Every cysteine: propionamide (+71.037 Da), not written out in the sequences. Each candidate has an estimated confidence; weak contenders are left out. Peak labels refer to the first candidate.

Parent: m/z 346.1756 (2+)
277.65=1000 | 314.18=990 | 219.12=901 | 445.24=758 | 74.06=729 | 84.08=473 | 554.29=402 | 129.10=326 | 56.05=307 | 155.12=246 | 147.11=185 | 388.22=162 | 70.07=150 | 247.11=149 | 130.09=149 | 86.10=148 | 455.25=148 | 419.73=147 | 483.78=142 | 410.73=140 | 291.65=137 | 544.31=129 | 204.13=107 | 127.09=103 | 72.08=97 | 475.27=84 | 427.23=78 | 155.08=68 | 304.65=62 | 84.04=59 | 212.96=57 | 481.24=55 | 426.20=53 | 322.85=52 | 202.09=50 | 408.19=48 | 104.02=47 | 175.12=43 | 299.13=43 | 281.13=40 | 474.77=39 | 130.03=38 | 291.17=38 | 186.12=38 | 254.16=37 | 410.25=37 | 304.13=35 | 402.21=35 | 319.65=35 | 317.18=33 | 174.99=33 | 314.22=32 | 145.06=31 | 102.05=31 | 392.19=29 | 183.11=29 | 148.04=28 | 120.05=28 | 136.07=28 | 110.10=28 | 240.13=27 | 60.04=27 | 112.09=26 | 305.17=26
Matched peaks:
147.11,y(1)
204.13,y(2)
291.17,y(3)
388.22,y(4)
445.24,y(5)
544.31,y(6)
247.11,b(2)
304.13,b(3)
129.10,y(1)-H2O
130.09,y(1)-NH3
186.12,y(2)-H2O
427.23,y(5)-H2O
183.11,b(2)-CH4SO
240.13,b(3)-CH4SO
481.24,b(6)-CH4SO
120.05,a(1)
219.12,a(2)
314.18,precursor-CH4SO 2+
299.13,int(GPSG)
60.04,imm. S
70.07,imm. P
72.08,imm. V
84.08,imm. K-NH3
Potential peptides: {"M(+15.99)VGPSGK": "confident"}
Mods: oxidation on M1; Mass error: -0.6 ppm; Explained intensity: 51%; Cleavages seen: 6 of 6; Measured neutral mass: 690.337 Da

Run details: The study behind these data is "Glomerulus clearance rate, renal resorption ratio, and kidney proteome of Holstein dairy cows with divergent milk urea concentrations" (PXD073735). This one is from Bos taurus. The sample: strain: German Holstein; material: kidney cortex and medulla; medium: total mixed ration, 15% crude protein. The protein sample was treated with trypsin for digestion. Spectra were acquired on Q Exactive HF.